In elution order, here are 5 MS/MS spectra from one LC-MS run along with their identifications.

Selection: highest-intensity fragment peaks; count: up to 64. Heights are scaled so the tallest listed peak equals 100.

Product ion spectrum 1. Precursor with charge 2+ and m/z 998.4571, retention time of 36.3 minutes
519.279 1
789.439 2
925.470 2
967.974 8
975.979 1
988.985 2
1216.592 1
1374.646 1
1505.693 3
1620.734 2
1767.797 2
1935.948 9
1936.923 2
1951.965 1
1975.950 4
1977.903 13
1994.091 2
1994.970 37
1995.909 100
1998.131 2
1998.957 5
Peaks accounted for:
| m/z | ion |
|---|---|
| 519.279 | y5 |
| 925.470 | y8 |
| 1216.592 | y10 |
| 1374.646 | y12 |
| 1505.693 | y13 |
| 1620.734 | y14 |
| 1767.797 | y15 |
| 1995.909 | p |
First choice: EVFDMGTYQYDKGDISK
Estimated confidence: 90%

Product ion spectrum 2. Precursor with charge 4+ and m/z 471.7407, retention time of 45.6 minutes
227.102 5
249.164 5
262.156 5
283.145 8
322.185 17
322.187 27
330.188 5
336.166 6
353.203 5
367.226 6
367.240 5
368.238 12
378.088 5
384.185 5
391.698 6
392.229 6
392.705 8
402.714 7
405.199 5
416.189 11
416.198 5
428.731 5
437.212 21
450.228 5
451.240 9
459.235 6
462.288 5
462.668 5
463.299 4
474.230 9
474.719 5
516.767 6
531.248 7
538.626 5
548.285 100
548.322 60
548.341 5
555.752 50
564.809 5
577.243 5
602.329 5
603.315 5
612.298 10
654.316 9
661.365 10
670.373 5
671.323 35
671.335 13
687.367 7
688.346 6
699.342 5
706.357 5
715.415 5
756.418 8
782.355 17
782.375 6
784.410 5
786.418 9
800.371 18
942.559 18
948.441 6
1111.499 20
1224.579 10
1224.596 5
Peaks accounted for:
| m/z | ion |
|---|---|
| 322.187 | y2 |
| 548.285 | y4 |
| 661.365 | y5 |
| 555.752 | b9++ |
| 612.298 | b10++ |
| 531.248 | y4-NH3 |
| 322.185 | y5-H2O++ |
| 283.145 | a2 |
| 437.212 | internal-LHAD |
| 671.323 | internal-PHLHAD |
First choice: YFEPHLHADLLPEFR
Estimated confidence: 90%

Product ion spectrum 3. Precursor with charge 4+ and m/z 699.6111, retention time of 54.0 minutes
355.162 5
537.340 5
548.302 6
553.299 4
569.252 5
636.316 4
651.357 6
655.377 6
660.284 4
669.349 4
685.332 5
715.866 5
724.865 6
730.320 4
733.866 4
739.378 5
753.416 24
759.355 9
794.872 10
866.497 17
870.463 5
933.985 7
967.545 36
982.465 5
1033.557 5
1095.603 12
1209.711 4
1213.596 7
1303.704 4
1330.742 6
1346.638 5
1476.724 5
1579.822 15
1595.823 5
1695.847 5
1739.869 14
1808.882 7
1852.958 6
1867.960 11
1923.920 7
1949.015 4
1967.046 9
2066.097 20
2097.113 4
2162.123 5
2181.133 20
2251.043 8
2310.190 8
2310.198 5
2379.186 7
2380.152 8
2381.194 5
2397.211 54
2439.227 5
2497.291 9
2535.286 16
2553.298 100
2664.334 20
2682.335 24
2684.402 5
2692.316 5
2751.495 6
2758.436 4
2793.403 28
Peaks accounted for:
| m/z | ion |
|---|---|
| 537.340 | y4 |
| 753.416 | y6 |
| 866.497 | y7 |
| 967.545 | y8 |
| 1095.603 | y9 |
| 548.302 | y9++ |
| 1739.869 | y15 |
| 1867.960 | y16 |
| 1967.046 | y17 |
| 2066.097 | y18 |
| 1033.557 | y18++ |
| 2181.133 | y19 |
| 2310.190 | y20 |
| 2397.211 | y21 |
| 2553.298 | y23 |
| 2682.335 | y24 |
| 730.320 | b7 |
| 1949.015 | y17-H2O |
| 2379.186 | y21-H2O |
| 2380.152 | y21-NH3 |
| 2535.286 | y23-H2O |
| 2664.334 | y24-H2O |
First choice: LEGVSEDVVKGTEEDIQTLTDKYVK
Estimated confidence: 99%

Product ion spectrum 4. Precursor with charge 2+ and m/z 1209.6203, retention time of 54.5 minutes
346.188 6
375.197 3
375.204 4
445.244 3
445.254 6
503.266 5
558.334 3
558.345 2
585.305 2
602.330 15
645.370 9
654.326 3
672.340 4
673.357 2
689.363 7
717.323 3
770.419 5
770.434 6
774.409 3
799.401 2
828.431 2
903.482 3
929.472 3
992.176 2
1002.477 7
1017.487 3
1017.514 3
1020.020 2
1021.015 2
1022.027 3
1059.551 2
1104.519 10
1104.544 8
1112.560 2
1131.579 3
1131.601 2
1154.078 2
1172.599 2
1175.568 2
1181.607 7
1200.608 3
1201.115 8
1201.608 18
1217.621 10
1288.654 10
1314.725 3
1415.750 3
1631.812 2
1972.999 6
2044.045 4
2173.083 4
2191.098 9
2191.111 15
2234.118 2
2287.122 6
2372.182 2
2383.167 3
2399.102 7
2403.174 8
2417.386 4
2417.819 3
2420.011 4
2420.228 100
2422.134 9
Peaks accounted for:
| m/z | ion |
|---|---|
| 346.188 | y3 |
| 445.254 | y4 |
| 558.334 | y5 |
| 645.370 | y6 |
| 774.409 | y7 |
| 1104.519 | y10 |
| 1217.621 | y11 |
| 1288.654 | y12 |
| 1972.999 | y19 |
| 2044.045 | y20 |
| 2191.098 | y21 |
| 375.204 | b3 |
| 503.266 | b5 |
| 602.330 | b6 |
| 689.363 | b7 |
| 1017.487 | b10 |
| 1201.608 | b12 |
| 1314.725 | b13 |
| 1415.750 | b14 |
| 2173.083 | y21-H2O |
| 2287.122 | y22-NH3 |
| 585.305 | b6-NH3 |
| 672.340 | b7-NH3 |
| 770.419 | b8-H2O |
| 1112.560 | b11-H2O |
| 1200.608 | p-H2O++ |
| 1201.115 | p-NH3++ |
First choice: NIFAGVSVNDIALTNDESIVNGR
Estimated confidence: 99%

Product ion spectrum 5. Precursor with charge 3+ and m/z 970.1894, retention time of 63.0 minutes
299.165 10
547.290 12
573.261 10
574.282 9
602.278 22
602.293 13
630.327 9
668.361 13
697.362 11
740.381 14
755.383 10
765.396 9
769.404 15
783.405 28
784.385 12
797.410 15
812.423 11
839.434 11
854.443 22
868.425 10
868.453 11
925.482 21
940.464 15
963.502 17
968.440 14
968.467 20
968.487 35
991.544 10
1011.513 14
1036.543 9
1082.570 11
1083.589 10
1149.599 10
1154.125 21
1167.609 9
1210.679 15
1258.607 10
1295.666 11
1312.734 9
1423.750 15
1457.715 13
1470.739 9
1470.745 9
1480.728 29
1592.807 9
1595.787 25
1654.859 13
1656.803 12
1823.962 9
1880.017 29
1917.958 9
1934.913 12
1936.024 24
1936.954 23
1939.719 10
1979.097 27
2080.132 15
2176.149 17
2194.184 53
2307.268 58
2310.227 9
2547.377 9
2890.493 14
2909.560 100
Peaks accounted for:
| m/z | ion |
|---|---|
| 1036.543 | y10 |
| 1880.017 | y19 |
| 1979.097 | y20 |
| 2080.132 | y21 |
| 2194.184 | y22 |
| 2307.268 | y23 |
| 1154.125 | y23++ |
| 1210.679 | y24++ |
| 602.278 | b6 |
| 2176.149 | y22-H2O |
| 697.362 | b7-H2O |
| 1011.513 | b10-H2O |
| 1470.745 | b15-H2O |
| 574.282 | a6 |
First choice: SDASQLLNTVGLTTSTAVLGAVKDSQFGK
Estimated confidence: 90%

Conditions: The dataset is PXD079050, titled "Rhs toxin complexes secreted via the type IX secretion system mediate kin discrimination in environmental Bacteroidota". Origin (species): Chryseobacterium nematophagum. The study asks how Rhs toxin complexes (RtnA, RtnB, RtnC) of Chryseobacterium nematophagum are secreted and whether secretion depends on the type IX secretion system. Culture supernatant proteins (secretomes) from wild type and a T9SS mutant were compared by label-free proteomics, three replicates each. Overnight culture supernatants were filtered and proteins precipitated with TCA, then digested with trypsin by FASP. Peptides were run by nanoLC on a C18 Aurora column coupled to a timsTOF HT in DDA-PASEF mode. Sample details: material: culture supernatant (secreted proteins); time: overnight culture; extract: TCA precipitation. The proteins underwent trypsin digestion. Recorded on timsTOF HT.